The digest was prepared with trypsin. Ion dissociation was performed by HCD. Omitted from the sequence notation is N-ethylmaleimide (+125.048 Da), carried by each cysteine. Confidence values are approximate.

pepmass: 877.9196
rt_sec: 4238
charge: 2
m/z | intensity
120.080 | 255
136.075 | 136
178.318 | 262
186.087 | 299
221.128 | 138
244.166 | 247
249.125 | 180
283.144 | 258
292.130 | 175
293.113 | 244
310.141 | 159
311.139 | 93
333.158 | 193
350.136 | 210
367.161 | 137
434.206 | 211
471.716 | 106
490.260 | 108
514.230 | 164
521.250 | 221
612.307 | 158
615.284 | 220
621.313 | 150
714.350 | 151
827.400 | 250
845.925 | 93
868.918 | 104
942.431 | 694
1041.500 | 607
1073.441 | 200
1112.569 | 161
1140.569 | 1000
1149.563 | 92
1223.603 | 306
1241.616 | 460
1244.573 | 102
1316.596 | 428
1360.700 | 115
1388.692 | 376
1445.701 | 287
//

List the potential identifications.
1) DLRDNNVDVVTFGQY | 0.99

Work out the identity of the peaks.
y2 (310.14), y3 (367.16), y4 (514.23), y5 (615.28), y6 (714.35), b7 (827.40), b8 (942.43), b8++ (471.72), b9 (1041.50), b9++ (521.25), b10 (1140.57), b11 (1241.62), b11++ (621.31), b12 (1388.69), b13 (1445.70), y2-H2O (292.13), y2-NH3 (293.11), y3-NH3 (350.14), b11-H2O (1223.60), b11-H2O++ (612.31), a10 (1112.57), prec-H2O++ (868.92), internal-GQ (186.09), internal-TF-CO (221.13), internal-TF (249.13), internal-FGQ (333.16), internal-TFGQ (434.21), imm F (120.08), imm Y (136.08)

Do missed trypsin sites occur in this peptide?
1: after R3.

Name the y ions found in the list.
y2, y3, y4, y5 and y6.